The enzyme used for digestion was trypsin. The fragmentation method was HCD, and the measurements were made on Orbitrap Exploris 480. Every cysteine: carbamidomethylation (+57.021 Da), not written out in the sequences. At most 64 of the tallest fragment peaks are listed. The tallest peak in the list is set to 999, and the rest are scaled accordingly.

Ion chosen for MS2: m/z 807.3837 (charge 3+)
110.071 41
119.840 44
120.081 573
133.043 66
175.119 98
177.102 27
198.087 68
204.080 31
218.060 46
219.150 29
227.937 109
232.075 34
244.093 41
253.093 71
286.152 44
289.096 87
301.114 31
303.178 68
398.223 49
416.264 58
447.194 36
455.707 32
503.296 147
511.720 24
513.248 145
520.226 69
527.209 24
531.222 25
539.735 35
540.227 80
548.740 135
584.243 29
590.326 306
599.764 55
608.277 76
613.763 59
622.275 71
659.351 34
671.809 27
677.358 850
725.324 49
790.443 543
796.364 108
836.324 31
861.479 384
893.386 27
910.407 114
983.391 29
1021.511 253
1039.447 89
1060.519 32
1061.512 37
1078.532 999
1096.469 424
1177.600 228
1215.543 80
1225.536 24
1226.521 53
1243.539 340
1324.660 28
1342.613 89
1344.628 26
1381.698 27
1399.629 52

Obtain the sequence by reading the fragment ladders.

The precursor has m/z 807.3837 and charge 3+, which gives a neutral mass of 2419.129 Da.

The y ions, taken from the C-terminus, build up from water plus a proton (19.018):
y1 175.119: +156.101 = R
y2 303.178: +128.059 = Q
y3 416.264: +113.086 = L/I
y4 503.296: +87.032 = S
y5 590.326: +87.030 = S
y6 677.358: +87.032 = S
y7 790.443: +113.085 = L/I
y8 861.479: +71.036 = A
y9 1021.511: +160.032 = C(+57.02)
y10 1078.532: +57.021 = G
y11 1177.600: +99.068 = V
y12 1324.660: +147.060 = F
y13 1381.698: +57.038 = G
MH+ exceeds the last y ion by 1038.44, corresponding to an unread stretch

Reading the b ions from the N-terminus, with a proton (1.007) as the start:
b 398.223: +397.216 = an unread stretch
b 513.248: +115.025 = D
b 725.324: +212.076 = a gap that could be D + P
b 796.364: +71.040 = A
b 910.407: +114.043 = N
b 1039.447: +129.040 = E
b 1096.469: +57.022 = G
b 1243.539: +147.070 = F
b 1342.613: +99.074 = V
b 1399.629: +57.016 = G

Putting the steps together: [397.216 Da]D[212.076 Da]ANEGFVGCALSSSLQR. This is not a full sequence. Read L as L or I.

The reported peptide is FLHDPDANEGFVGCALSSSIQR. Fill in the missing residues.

FLH weighs 397.211, for the gap of 397.216.
PD weighs 212.080, for the gap of 212.076.
Peptide mass: 2419.123 Da (calculated).

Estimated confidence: confident
Peak assignments:
110.071 imm. H
120.081 imm. F
133.043 imm. C(cam)
175.119 y1
204.080 internal CA-CO
218.060 internal GC
232.075 internal CA
244.093 internal NE
253.093 internal HD
286.152 y2-NH3
289.096 internal GCA
301.114 internal DAN
303.178 y2
398.223 b3
416.264 y3
447.194 b8-NH3++
455.707 b8++
503.296 y4
511.720 b9-NH3++
513.248 b4
520.226 b9++
527.209 internal PDANE
539.735 b10-H2O++
540.227 b10-NH3++
548.740 b10++
590.326 y5
613.763 b11-NH3++
622.275 b11++
659.351 y6-H2O
671.809 b12++
677.358 y6
725.324 b6
790.443 y7
796.364 b7
861.479 y8
893.386 b8-NH3
910.407 b8
1021.511 y9
1039.447 b9
1060.519 y10-H2O
1061.512 y10-NH3
1078.532 y10
1096.469 b10
1177.600 y11
1215.543 a11
1225.536 b11-H2O
1226.521 b11-NH3
1243.539 b11
1324.660 y12
1342.613 b12
1381.698 y13
1399.629 b13